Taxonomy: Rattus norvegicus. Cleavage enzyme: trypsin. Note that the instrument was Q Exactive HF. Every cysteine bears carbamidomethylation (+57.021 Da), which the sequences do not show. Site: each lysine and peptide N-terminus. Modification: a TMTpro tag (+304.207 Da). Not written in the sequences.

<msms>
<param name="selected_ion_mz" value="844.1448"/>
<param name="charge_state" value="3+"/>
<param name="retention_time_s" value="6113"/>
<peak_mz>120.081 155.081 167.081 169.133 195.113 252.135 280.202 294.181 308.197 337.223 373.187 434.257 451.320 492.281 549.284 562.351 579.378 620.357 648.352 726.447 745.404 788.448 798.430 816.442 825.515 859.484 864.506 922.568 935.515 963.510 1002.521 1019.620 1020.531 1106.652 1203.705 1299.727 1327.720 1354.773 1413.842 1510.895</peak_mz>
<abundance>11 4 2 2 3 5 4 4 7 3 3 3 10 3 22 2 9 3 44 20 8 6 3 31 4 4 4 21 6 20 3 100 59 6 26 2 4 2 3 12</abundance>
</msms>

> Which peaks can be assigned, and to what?
F immonium 120.08, int. GP 155.08, int. PP 195.11, int. GPP 252.14, int. PPV 294.18, int. PPL 308.20, int. PAFG 373.19, b1 434.26, y1 451.32, int. PPLPS 492.28, b2 549.28, y2-NH3 562.35, y2 579.38, a3 620.36, b3 648.35, y3 726.45, b4 745.40, a5 788.45, b5-H2O 798.43, b5 816.44, y4 825.52, y5 922.57, a6 935.52, b6 963.51, b7-H2O 1002.52, y6 1019.62, b7 1020.53, y7 1106.65, y8 1203.71, a10 1299.73, b10 1327.72, y10 1413.84, y11 1510.90

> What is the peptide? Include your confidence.
EDVPAFGPPLPSPPVFQK
Probability correct: 0.99

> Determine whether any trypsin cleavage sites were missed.
It has none.

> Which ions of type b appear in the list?
b1, b2, b3, b4, b5, b6, b7 and b10.

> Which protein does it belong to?
RAP1 GTPase activating protein 2 (Rap1gap2, A0A8I6AMZ1), residues 484 to 501 (not unique: other genes encoding it, 1).